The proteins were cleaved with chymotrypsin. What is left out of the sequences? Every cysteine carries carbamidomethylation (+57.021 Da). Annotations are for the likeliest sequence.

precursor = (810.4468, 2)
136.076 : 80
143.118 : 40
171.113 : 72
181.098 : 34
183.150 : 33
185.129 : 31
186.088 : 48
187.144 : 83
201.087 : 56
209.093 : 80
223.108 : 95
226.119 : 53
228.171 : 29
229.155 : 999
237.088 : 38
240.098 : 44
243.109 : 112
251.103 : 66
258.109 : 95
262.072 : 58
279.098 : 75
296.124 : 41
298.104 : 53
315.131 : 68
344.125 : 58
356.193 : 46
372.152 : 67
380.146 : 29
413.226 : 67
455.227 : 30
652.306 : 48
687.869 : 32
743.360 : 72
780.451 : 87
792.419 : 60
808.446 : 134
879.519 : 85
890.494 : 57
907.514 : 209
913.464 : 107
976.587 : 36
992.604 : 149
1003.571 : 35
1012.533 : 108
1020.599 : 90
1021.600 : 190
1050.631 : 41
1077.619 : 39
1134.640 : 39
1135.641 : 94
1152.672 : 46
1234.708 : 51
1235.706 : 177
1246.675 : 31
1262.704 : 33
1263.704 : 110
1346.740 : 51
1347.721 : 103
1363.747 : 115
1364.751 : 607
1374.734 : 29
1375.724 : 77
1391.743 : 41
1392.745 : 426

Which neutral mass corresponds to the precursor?
Neutral mass: 1618.879 Da; formula: (m/z − 1.00728) × 2.

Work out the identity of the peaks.
y2 (229.155) | b3 (413.226) | b7 (808.446) | b8 (907.514) | b9 (1020.599) | b10 (1077.619) | b11 (1134.640) | b12 (1262.704) | b13 (1391.743) | y13-NH3 (1346.740) | b2-NH3 (240.098) | b8-NH3 (890.494) | b9-NH3 (1003.571) | a7 (780.451) | a8 (879.519) | a9 (992.604) | a12 (1234.708) | a13 (1363.747) | int(GGQ) (243.109) | int(GQE) (315.131) | int(IGGQ) (356.193) | int(GGQE) (372.152)

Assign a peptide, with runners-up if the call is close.
QQRPQGIVIGGQEPL, probability 99%

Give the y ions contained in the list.
y2.

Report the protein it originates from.
Polyadenylate-binding protein (Q17350), residues 555 to 569; number of other genes with the same peptide: 1.

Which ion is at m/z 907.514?
mz=907.514; ion=b8; description=the first 8 residues (QQRPQGIV), charge 1+

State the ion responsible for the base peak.
The ion observed at m/z 229.155 is y2. It represents the last 2 residues (PL), charge 1+.